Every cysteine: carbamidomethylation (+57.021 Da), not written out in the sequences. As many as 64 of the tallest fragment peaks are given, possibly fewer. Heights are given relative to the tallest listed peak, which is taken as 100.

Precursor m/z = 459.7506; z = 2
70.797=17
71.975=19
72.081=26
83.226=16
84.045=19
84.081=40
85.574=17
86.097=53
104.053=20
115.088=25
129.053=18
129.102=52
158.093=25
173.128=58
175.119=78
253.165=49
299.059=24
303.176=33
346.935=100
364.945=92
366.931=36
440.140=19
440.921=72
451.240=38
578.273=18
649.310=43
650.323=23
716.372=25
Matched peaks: {"imm. L/I": 86.097, "imm. M": 104.053, "y1-17": 158.093, "y1": 175.119, "b2-17": 253.165, "parent-17^2": 451.240, "y5": 578.273, "y6": 649.310}
Hits:
1) LRANASMR (prob. 0.90)
Modifications: none | Chemical formula: C36H67N15O11S | Theoretical neutral mass: 917.4865 Da | Error: +0.1 ppm | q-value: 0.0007 | Neutral mass: 917.487 Da

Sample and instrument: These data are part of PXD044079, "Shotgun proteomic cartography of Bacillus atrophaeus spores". The specimen is from Bacillus atrophaeus ATCC 9372. Sample conditions: strain: ATCC 9372; material: spores; extract: SDS-PAGE single band, trypsin digest. Digested with trypsin. Instrument for these spectra: Q Exactive HF.